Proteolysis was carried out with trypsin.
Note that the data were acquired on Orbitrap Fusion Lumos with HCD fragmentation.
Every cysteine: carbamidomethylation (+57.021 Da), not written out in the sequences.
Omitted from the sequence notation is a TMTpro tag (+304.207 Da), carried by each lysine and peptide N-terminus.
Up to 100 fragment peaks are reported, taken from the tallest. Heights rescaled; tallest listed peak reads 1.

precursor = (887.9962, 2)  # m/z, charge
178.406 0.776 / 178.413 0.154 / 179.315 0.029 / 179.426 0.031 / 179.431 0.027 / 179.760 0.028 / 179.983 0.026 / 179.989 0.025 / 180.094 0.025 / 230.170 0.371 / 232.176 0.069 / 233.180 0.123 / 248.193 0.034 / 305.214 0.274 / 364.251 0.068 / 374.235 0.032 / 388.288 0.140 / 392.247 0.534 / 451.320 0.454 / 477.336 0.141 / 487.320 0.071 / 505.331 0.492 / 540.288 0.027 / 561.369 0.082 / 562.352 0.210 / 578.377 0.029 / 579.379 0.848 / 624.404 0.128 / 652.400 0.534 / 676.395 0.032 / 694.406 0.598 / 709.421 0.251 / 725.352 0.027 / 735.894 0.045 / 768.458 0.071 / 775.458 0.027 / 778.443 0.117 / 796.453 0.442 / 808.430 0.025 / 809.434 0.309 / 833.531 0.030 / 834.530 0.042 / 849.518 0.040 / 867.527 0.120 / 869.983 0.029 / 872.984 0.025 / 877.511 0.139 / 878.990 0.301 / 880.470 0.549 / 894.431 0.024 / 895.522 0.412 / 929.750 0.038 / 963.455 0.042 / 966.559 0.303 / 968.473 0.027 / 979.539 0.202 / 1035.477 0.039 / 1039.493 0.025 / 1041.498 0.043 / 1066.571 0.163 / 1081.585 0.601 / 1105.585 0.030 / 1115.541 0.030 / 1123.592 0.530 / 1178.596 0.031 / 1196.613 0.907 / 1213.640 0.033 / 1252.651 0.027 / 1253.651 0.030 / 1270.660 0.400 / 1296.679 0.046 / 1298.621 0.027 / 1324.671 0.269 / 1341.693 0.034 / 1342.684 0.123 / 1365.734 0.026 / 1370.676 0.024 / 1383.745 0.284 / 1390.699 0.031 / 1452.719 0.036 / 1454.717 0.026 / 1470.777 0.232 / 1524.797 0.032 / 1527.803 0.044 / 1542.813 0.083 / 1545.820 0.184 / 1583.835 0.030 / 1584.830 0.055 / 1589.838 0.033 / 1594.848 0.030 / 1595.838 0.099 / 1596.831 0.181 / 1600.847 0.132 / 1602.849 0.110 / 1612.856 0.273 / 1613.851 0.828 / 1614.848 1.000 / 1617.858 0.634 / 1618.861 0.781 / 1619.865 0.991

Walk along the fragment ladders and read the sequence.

The precursor m/z of 887.9962 at charge 2+ translates to a neutral mass of 1773.978 Da.

Start at 19.018 (water plus a proton) and follow the y series from the C-terminus:
y1 451.320: +432.302 = K(+304.21)
y2 579.379: +128.059 = Q
y3 694.406: +115.027 = D
y4 809.434: +115.028 = D
y5 880.470: +71.036 = A
y6 979.539: +99.069 = V
y7 1066.571: +87.032 = S
y8 1123.592: +57.021 = G
y9 1270.660: +147.068 = F
y10 1383.745: +113.085 = L/I
Final y -> MH+: 391.24 = S with the terminal +304.21

b series read N-terminus first; origin at a proton (1.007):
b1 392.247: +391.240 = S with the terminal +304.21
b2 505.331: +113.084 = L/I
b3 652.400: +147.069 = F
b4 709.421: +57.021 = G
b5 796.453: +87.032 = S
b6 895.522: +99.069 = V
b7 966.559: +71.037 = A
b8 1081.585: +115.026 = D
b9 1196.613: +115.028 = D
b10 1324.671: +128.058 = Q
Beyond the last b ion, up to the whole peptide (MH+, less water): 432.30 = K(+304.21)

Answer: the peptide is SLFGSVADDQK, with calculated mass 1773.976 Da. The masses do not tell L from I, so that choice is not read from the ladders.

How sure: secure, 99%
Interpreted peaks: 451.320 -> y1; 579.379 -> y2; 694.406 -> y3; 809.434 -> y4; 880.470 -> y5; 979.539 -> y6; 1066.571 -> y7; 1123.592 -> y8; 1270.660 -> y9; 1383.745 -> y10; 392.247 -> b1; 505.331 -> b2; 652.400 -> b3; 709.421 -> b4; 796.453 -> b5; 895.522 -> b6; 966.559 -> b7; 1081.585 -> b8; 1196.613 -> b9; 1324.671 -> b10; 561.369 -> y2-18; 562.352 -> y2-17; 676.395 -> y3-18; 1105.585 -> y8-18; 1252.651 -> y9-18; 1365.734 -> y10-18; 487.320 -> b2-18; 778.443 -> b5-18; 877.511 -> b6-18; 1178.596 -> b9-18; 364.251 -> a1; 477.336 -> a2; 624.404 -> a3; 768.458 -> a5; 867.527 -> a6; 1296.679 -> a10; 878.990 -> p-18(2+); 305.214 -> intact tag; 1253.651 -> y9-18+i